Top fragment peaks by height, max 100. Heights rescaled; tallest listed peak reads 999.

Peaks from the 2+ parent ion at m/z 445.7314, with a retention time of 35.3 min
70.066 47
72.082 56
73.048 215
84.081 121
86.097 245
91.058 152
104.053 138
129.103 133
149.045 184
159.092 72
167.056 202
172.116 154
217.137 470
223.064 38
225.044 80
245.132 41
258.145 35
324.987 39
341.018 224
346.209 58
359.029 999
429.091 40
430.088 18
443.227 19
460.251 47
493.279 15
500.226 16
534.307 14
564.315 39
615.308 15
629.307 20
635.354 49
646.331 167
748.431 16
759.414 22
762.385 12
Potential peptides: {"MIWNAQK": "99%"}
Modified residues: none
Chemical formula: C40H63N11O10S
Intensity explained: 38%
Bond coverage: 4 of 6
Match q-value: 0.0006
Protein match: DNA-directed RNA polymerase II subunit RPB1 (Polr2a, P08775)
Protein's organism: Mus musculus
Neutral mass: 889.448 Da
Order not shown by the fragments: A5-K7
Labelled peaks: immonium K-17 at 84.081 | immonium L/I at 86.097 | immonium M at 104.053 | y1-18 at 129.103 | immonium W at 159.092 | a2 at 217.137 | b2 at 245.132 | y2-17 at 258.145 | y3 at 346.209 | y4-17 at 443.227 | y4 at 460.251 | WNAQ internal at 500.226 | y5-17 at 629.307 | y5 at 646.331 | y6 at 759.414
Likely also present: AALAAAQFK (2+, m/z 445.76): y4 at 493.279 | y5 at 564.315 | y6 at 635.354 | y7 at 748.431

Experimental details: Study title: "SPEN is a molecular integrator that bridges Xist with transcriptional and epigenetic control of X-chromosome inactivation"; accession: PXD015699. The sample under study is from Mus musculus. Recorded for this sample: material: nuclear extract; extract: GFP-trap immunoprecipitate. Proteins were proteolysed with trypsin. Peptides were fragmented with HCD and the spectra were recorded on Q Exactive HF-X.